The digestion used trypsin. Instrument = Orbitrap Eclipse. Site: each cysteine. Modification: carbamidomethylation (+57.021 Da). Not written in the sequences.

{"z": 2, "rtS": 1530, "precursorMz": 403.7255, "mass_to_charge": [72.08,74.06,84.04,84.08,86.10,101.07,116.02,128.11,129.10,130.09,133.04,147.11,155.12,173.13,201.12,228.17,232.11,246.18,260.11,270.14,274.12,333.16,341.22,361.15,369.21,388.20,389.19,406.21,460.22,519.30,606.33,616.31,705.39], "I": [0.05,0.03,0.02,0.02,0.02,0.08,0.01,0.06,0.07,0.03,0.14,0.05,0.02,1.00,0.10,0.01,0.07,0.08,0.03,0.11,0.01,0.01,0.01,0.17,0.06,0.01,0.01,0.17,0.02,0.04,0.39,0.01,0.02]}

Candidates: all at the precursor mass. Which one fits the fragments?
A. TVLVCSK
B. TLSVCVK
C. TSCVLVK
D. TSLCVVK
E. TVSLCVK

Option E. Tally of matched b and y ions: 4 for A, 4 for B, 3 for C, 3 for D and 7 for E.

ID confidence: 0.99
Ions assigned: 72.08 is imm. V, 74.06 is a1, 84.08 is imm. K-NH3, 86.10 is imm. L/I, 129.10 is y1-H2O, 130.09 is y1-NH3, 133.04 is imm. C(cam), 147.11 is y1, 173.13 is a2, 201.12 is b2, 228.17 is y2-H2O, 232.11 is internal CV-CO, 246.18 is y2, 260.11 is internal CV, 270.14 is b3-H2O, 274.12 is internal LC, 361.15 is internal SLC, 388.20 is y3-H2O, 389.19 is y3-NH3, 406.21 is y3, 460.22 is internal VSLC, 519.30 is y4, 606.33 is y5, 705.39 is y6